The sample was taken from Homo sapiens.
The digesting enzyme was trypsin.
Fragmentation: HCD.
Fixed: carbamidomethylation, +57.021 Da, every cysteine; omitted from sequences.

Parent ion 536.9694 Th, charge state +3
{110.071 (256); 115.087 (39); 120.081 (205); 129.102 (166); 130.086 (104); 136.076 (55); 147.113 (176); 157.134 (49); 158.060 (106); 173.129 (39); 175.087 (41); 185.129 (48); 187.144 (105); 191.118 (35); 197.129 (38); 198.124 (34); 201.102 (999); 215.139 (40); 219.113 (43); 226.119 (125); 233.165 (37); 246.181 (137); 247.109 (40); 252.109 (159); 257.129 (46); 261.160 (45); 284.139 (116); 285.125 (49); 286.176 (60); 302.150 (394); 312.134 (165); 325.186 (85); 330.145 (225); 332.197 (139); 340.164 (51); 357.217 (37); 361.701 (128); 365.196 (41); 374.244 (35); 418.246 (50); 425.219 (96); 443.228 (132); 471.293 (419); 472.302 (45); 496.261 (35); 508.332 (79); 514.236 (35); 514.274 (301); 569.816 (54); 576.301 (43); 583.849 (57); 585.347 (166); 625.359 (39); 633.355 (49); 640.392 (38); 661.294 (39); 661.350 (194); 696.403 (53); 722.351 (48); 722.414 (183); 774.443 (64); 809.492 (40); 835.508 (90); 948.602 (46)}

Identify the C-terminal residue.
Lysine [K].

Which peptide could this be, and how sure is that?
[+42.0106]-WTLAFLLHNPQVK, secure

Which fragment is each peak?
H immonium 110.071, F immonium 120.081, y1-H2O 129.102, y1-NH3 130.086, y1 147.113, internal-LA-CO 157.134, internal-LA 185.129, internal-TL-CO 187.144, internal-AF-CO 191.118, internal-TL-H2O 197.129, internal-PQ-CO 198.124, a1 201.102, internal-TL 215.139, internal-AF 219.113, internal-PQ 226.119, internal-FL-CO 233.165, y2 246.181, internal-HN 252.109, internal-FL 261.160, internal-TLA 286.176, a2 302.150, b2-H2O 312.134, internal-PQV 325.186, b2 330.145, internal-LAF 332.197, internal-NPQ 340.164, y3-NH3 357.217, y6^2 361.701, internal-LHN 365.196, y3 374.244, y7^2 418.246, b3-H2O 425.219, b3 443.228, y4 471.293, b4-H2O 496.261, b4 514.274, b9^2 569.816, y5 585.347, y11^2 640.392

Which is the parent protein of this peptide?
Steroid 17-alpha-hydroxylase/17,20 lyase (CYP17A1, P05093), residues 313 to 325.

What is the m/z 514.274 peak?
The ion at m/z 514.274 is b4, corresponding to the first 4 residues (WTLA), charge 1+.

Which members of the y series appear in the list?
y1, y2, y3, y4, y5, y6, y7 and y11.